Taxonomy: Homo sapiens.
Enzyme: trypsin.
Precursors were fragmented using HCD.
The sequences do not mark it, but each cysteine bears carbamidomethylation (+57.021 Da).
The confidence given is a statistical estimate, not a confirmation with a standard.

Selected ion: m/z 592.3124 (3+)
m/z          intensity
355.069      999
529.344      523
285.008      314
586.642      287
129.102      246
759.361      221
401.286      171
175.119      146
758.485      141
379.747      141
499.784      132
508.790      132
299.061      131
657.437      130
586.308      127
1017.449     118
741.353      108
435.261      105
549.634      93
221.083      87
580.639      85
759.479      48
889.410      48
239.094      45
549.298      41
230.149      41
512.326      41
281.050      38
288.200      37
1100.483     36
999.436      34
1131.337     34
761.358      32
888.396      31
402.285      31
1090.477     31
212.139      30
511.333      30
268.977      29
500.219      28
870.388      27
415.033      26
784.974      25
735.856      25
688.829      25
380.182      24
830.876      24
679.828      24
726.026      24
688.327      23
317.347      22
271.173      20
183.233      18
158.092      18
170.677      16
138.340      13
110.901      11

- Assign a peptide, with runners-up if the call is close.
  EKRETDEETKQILR, very high, 99%

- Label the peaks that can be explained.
  - 158.092: y1-NH3
- 175.119: y1
- 230.149: a2
- 271.173: y2-NH3
- 288.200: y2
- 379.747: y6++
- 380.182: b6++
- 401.286: y3
- 435.261: y7-H2O++
- 499.784: y8-H2O++
- 500.219: b8-H2O++
- 508.790: y8++
- 511.333: y4-H2O
- 512.326: y4-NH3
- 529.344: y4
- 549.298: y13+++
- 586.308: p-H2O+++
- 586.642: p-NH3+++
- 657.437: y5
- 735.856: b12-NH3++
- 741.353: b6-H2O
- 758.485: y6
- 759.361: b6
- 870.388: b7-H2O
- 888.396: b7
- 999.436: b8-H2O
- 1017.449: b8
- 1100.483: b9-H2O